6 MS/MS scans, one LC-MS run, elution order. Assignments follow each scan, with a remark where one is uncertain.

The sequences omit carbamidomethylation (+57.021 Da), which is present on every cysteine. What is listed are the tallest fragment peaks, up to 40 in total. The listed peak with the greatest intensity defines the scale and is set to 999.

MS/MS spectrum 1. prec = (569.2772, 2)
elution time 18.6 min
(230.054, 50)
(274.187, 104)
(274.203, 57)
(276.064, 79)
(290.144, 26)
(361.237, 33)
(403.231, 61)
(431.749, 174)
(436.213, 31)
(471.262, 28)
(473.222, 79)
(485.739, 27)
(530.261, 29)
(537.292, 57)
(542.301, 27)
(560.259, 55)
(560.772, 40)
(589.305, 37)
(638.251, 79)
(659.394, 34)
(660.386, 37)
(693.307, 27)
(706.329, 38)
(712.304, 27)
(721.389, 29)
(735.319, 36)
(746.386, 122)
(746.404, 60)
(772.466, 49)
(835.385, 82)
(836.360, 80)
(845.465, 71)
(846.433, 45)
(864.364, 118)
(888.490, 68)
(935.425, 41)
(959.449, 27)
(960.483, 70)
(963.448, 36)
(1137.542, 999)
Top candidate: CDVGFREVR
P(correct): 98%
Close rivals: n/a
Assignments:
prec: 1137.54
y7++: 431.75
y6-NH3: 746.39
b7: 864.36
y2: 274.19
b2: 276.06
b8-H2O++: 473.22
y7-NH3: 845.47
y8-NH3: 960.48
y3: 403.23
prec-NH3++: 560.77
b8: 963.45
b6: 735.32
y4-NH3: 542.30

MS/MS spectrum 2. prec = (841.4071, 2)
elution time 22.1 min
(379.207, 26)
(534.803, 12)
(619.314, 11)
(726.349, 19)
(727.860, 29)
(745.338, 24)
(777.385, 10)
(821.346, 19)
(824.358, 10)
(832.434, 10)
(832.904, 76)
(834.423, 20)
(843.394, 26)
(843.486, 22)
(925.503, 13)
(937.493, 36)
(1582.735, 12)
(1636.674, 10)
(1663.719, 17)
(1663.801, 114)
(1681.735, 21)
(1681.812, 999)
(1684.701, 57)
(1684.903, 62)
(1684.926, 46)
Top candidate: EVSEDGKTYTFHLR
P(correct): 60%
Close rivals: n/a
Assignments:
prec: 1681.81
prec-NH3++: 832.90
y7: 937.49
b7: 745.34
y10++: 619.31

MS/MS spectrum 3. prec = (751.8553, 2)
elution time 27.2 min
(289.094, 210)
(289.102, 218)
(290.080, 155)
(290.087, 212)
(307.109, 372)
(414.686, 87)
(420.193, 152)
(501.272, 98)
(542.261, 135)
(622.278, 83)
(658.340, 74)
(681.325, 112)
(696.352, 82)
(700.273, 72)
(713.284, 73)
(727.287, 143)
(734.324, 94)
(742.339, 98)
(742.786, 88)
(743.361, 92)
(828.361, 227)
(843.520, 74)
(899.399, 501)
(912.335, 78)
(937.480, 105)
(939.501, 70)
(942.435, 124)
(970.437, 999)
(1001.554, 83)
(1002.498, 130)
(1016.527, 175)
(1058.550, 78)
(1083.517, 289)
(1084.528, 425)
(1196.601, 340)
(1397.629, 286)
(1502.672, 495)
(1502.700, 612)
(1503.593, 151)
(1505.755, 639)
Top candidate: AAGHYQAEAALLQC
P(correct): 90%
Close rivals: n/a
Assignments:
b10: 970.44
prec: 1502.70
b9: 899.40
y2: 307.11
b12: 1196.60
b11: 1083.52
b8: 828.36
y2-H2O: 289.09
y2-NH3: 290.08
y3: 420.19
b11++: 542.26
a10: 942.44
b8++: 414.69

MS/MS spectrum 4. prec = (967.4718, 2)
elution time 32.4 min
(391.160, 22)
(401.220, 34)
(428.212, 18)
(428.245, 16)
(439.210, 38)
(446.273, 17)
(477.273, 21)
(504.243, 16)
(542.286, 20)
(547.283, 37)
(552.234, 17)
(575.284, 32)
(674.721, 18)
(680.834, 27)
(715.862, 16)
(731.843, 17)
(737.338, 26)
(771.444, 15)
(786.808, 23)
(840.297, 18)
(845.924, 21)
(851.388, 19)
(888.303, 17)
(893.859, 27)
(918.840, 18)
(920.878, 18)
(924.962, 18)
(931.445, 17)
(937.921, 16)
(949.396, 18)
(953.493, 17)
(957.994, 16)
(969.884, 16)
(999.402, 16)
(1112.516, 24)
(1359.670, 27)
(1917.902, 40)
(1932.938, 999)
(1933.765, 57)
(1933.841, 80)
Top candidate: GADFIAPSAAM[Oxidation]DGQVQAIR
P(correct): 75%
Close rivals: n/a
Assignments:
a6: 547.28
b6: 575.28
y13: 1359.67
b4: 391.16
y16++: 845.92
b5: 504.24
y14++: 715.86
y7: 771.44

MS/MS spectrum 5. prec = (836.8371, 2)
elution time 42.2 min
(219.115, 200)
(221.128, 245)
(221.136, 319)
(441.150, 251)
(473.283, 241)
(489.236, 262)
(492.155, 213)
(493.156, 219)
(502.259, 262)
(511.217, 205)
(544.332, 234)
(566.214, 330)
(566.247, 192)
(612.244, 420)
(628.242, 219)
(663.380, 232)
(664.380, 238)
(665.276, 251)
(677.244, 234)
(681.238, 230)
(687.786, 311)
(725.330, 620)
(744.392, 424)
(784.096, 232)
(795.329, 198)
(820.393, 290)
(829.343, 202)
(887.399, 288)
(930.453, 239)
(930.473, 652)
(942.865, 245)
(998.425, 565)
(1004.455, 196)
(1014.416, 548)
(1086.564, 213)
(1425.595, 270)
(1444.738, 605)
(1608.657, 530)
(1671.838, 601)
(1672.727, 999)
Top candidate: HMDDIISGEFSSGM[Oxidation]M
P(correct): 75%
Close rivals: HMDDIISGEFSSGMM[Oxidation] [5%]
Assignments for the leading candidate:
b6: 725.33
b9: 998.43
b5: 612.24
y4: 441.15

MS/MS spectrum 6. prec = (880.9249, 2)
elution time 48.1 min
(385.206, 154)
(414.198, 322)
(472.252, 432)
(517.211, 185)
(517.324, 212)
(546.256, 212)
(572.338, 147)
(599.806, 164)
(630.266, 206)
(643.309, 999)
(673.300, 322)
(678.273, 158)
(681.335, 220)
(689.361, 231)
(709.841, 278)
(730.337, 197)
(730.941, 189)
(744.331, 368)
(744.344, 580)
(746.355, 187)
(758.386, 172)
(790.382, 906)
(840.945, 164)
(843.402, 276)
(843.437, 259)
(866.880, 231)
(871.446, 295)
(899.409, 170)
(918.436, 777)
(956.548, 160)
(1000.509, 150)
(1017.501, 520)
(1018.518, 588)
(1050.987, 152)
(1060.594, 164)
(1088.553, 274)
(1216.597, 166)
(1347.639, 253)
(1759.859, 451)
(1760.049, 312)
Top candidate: [Carbamyl]-LGEAMQAVQFGNPAER
P(correct): 70%
Close rivals: n/a
Assignments:
y6: 643.31
y7: 790.38
y8: 918.44
y9: 1017.50
y4: 472.25
b7: 744.33
b4: 414.20
b6: 673.30
y13++: 709.84
b8: 843.40
y10: 1088.55
y12: 1347.64
y11: 1216.60
y11-H2O++: 599.81

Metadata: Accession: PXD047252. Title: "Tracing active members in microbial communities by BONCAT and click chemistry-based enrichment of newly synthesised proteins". Organisms in this study: Saccharomyces cerevisiae and Escherichia coli str. K-12 substr. W3110. Experimental condition: extract: newly synthesised protein eluate (amino acid-blocked streptavidin beads). Proteins were subjected to digestion with trypsin. Instrument for these spectra: Bruker Daltonics timsTOF series.